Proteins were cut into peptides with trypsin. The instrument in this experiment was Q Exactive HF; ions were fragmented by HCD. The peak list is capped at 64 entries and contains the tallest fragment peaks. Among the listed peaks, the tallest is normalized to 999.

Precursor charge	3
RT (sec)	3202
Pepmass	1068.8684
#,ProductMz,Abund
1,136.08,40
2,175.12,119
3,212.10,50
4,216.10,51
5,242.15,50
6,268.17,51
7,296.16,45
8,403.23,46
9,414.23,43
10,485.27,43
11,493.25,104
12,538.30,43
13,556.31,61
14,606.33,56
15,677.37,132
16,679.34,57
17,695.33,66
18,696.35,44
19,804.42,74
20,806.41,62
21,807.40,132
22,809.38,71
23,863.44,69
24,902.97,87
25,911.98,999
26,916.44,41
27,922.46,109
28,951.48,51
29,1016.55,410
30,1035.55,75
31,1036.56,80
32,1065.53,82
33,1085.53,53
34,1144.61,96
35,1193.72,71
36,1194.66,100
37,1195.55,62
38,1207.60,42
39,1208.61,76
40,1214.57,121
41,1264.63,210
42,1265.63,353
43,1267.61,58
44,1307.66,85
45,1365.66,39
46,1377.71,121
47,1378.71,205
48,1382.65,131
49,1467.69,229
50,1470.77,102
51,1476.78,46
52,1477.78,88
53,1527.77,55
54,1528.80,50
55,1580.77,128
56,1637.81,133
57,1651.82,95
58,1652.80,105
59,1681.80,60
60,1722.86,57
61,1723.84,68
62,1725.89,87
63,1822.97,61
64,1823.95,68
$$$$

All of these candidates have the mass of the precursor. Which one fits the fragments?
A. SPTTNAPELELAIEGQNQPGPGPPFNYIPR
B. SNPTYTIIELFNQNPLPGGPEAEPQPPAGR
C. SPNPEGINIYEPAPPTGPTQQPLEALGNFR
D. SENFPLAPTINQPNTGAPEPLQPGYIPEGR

Result: C, SPNPEGINIYEPAPPTGPTQQPLEALGNFR.

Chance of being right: 99%
Marked peaks:
- immonium Y, 136.08
- y_1, 175.12
- internal-PN, 212.10
- internal-ALG, 242.15
- internal-PPT, 296.16
- y_4, 493.25
- y_5, 606.33
- y_6, 677.37
- b_7, 695.33
- y_7, 806.41
- b_8, 809.38
- y_16 2+, 863.44
- y_17-H2O 2+, 902.97
- y_17 2+, 911.98
- b_9, 922.46
- y_9, 1016.55
- b_10, 1085.53
- y_10, 1144.61
- b_11, 1214.57
- b_13, 1382.65
- y_13, 1470.77
- y_14, 1527.77
- y_16, 1725.89